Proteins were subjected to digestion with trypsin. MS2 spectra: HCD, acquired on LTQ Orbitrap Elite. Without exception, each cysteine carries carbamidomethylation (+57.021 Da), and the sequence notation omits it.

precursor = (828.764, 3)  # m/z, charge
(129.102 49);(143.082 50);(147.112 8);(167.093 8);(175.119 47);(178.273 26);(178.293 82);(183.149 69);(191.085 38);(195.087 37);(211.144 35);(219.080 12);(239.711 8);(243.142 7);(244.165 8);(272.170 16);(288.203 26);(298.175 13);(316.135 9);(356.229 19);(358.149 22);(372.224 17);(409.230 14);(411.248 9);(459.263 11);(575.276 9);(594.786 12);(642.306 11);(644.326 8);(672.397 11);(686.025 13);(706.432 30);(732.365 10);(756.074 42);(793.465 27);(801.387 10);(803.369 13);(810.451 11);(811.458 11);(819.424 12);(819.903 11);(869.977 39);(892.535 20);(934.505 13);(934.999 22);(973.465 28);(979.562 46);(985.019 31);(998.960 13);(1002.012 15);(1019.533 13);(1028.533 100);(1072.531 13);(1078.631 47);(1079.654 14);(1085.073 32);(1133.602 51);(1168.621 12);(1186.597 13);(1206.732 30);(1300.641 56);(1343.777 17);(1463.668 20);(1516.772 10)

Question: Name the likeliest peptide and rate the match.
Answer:
* SMPLSTEGGGSHHKVSVSPVVHVR - secure

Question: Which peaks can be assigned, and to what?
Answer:
| m/z | ion |
|---|---|
| 1028.533 | y20²⁺ |
| 183.149 | int(PL-CO) |
| 1133.602 | y22²⁺ |
| 1078.631 | y10 |
| 175.119 | y1 |
| 979.562 | y9 |
| 756.074 | y22³⁺ |
| 869.977 | y17²⁺ |
| 191.085 | a2 |
| 211.144 | int(PL) |
| 1085.073 | y21²⁺ |
| 985.019 | y19²⁺ |
| 706.432 | y6 |
| 1206.732 | y11 |
| 793.465 | y7 |
| 934.999 | y18²⁺ 13C |
| 892.535 | y8 |
| 1343.777 | y12 |
| 298.175 | int(PLS) |
| 1019.533 | y20-H2O²⁺ |
| 934.505 | y18²⁺ |
| 803.369 | b8 |
| 219.080 | b2 |
| 672.397 | y12²⁺ |
| 411.248 | y3 |
| 316.135 | b3 |